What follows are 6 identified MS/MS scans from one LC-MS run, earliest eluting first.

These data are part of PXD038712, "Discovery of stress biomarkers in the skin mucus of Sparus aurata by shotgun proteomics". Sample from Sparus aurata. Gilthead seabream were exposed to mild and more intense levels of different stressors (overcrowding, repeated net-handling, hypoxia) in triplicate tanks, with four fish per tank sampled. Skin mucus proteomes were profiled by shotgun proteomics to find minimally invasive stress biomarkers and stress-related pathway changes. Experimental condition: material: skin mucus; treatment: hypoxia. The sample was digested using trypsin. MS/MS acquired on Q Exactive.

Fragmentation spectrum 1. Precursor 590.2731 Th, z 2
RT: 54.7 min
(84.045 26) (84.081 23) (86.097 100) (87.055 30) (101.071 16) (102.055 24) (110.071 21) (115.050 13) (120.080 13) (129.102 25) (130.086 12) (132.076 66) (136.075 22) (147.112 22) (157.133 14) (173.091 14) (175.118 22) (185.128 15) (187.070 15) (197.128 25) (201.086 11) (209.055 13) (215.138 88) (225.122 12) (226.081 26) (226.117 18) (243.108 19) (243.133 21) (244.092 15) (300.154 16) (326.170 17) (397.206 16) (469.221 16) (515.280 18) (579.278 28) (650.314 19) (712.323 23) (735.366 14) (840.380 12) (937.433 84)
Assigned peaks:
ion	m/z
y1 +R	175.118
y5	712.323
y6 +Q	840.380
y7 +P	937.433
y7++	469.221
b2 +NQ	243.108
b2-NH3	226.081
a1	87.055
Q-NH3 immonium	84.045
Q immonium	101.071
F immonium	120.080
Leading candidate: NQPQFQMMR
Confidence in the match: secure, 99%
PTMs: none
Bond coverage: 4 of 8
Source protein: UV excision repair protein RAD23 (RAD23B, A0A671VE17)

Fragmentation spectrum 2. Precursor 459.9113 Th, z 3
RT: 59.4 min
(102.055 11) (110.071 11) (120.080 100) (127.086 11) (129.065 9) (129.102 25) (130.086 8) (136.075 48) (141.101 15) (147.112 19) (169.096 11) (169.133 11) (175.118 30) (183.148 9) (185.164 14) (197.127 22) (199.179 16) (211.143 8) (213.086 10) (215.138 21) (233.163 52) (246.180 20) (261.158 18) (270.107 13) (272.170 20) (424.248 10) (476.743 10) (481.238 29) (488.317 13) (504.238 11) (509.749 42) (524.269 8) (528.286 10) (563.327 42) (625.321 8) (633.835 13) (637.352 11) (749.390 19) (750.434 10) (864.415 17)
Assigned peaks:
ion	m/z
y1 +R	175.118
y4 +PYK	563.327
y6 +GE	749.390
y7 +D	864.415
y8++ +P	481.238
y9++ +G	509.749
b2 +FL	261.158
a2	233.163
internal PD	213.086
internal GPD	270.107
E immonium	102.055
F immonium	120.080
Y immonium	136.075
Leading candidate: FLVGPDGEPYKR
Confidence in the match: secure, 99%
PTMs: none
Bond coverage: 7 of 11

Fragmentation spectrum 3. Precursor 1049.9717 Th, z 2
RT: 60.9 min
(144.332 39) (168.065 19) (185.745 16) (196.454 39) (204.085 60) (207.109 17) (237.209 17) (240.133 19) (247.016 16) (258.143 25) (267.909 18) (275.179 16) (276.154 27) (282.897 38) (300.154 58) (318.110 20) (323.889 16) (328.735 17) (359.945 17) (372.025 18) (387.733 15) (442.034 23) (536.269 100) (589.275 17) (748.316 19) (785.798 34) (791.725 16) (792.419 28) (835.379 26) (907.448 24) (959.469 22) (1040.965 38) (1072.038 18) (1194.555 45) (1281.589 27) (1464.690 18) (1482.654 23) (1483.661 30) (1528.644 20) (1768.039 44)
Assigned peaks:
ion	m/z
y2 +EK	276.154
y4 +PY	536.269
y6 +KQ	792.419
y7 +D	907.448
y10 +SAE	1194.555
y11 +S	1281.589
y13 +NS	1482.654
b3 +LGE	300.154
y2-H2O	258.143
y10-NH3++	589.275
parent-H2O++	1040.965
internal GEM	318.110
y13 isotope	1483.661
Leading candidate: LGEMWNSSSAEDKQPYEK
Confidence in the match: probable, 90%
PTMs: none
Bond coverage: 8 of 17
Source protein: High mobility group box 1b (hmgb1b, A0A671Y0Q5)

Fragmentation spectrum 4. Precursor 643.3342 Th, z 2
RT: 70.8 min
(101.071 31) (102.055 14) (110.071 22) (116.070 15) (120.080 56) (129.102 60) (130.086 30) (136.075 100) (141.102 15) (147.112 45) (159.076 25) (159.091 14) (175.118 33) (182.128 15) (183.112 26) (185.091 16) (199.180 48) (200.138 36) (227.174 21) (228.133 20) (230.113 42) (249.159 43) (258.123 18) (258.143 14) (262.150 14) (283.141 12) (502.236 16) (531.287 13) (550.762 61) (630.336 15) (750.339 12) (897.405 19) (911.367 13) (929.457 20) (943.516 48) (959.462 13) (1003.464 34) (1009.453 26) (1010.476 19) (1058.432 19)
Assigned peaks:
ion	m/z
y1 +K	147.112
y8	959.462
b2 +QV	228.133
y1-H2O	129.102
y1-NH3	130.086
b9-NH3	1009.453
a1	101.071
a2	200.138
F immonium	120.080
Y immonium	136.075
Leading candidate: QVVAGM(ox)NYFIK
Confidence in the match: probable, 90%
PTMs: oxidation on M6
Bond coverage: 3 of 10
Source protein: Cystatin-B (LOC115570104, A0A671WCN9)

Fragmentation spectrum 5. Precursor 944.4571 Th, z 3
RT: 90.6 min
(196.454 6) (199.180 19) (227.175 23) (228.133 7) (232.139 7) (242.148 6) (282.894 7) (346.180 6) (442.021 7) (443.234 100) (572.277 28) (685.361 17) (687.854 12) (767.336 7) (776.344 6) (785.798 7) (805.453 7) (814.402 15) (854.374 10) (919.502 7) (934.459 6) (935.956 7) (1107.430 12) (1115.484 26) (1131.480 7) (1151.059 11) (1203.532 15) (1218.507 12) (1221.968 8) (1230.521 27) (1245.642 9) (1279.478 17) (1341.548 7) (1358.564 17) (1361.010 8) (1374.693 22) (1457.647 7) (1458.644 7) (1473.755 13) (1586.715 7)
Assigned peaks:
ion	m/z
y2 +GR	232.139
y4 +GG	346.180
y5 +P	443.234
y6 +E	572.277
y7 +L	685.361
y8 +E	814.402
y11 +GDE	1115.484
y12 +D	1230.521
y13 +Q	1358.564
y14 +V	1457.647
b2 +IL	227.175
b7	805.453
b8 +N	919.502
b12	1245.642
b13 +E	1374.693
b13++	687.854
b14 +V	1473.755
y13-NH3	1341.548
b18-H2O++	935.956
a2	199.180
internal VQ	228.133
internal LQ	242.148
y14 isotope	1458.644
Leading candidate: ILLQEAHNGPTAEVQDGDEELEPGGGR
Confidence in the match: secure, 99%
PTMs: none
Bond coverage: 14 of 26
Source protein: non-specific serine/threonine protein kinase (LOC115594217, A0A671TYV7)

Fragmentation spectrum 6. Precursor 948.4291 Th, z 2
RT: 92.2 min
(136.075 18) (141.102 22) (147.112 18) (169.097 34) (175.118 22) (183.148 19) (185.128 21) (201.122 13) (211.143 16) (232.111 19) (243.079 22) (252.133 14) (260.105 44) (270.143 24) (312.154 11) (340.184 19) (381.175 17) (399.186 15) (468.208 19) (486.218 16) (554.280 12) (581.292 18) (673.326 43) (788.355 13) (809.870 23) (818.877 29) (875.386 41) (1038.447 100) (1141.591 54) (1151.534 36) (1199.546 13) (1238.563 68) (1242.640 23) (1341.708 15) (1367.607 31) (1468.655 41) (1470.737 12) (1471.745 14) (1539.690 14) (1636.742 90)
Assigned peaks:
ion	m/z
y1 +R	175.118
y5	673.326
y6 +D	788.355
y7 +S	875.386
y8 +Y	1038.447
y9 +I	1151.534
y10 +S	1238.563
y11 +E	1367.607
y12 +T	1468.655
y13 +A	1539.690
y14 +P	1636.742
y14++	818.877
b2 +VC(cam)	260.105
y14-H2O++	809.870
a2	232.111
internal PA-CO	141.102
internal PA	169.097
internal SI	201.122
internal PAT-H2O	252.133
internal PAT	270.143
internal PATE	399.186
internal PATES	486.218
Y immonium	136.075
Leading candidate: VC(cam)PATESIYSDSFYTR
Confidence in the match: secure, 99%
PTMs: carbamidomethylation on C2
Bond coverage: 11 of 15
Source protein: Ubiquitin-like modifier-activating enzyme 6 (UBA6, A0A671UDF8)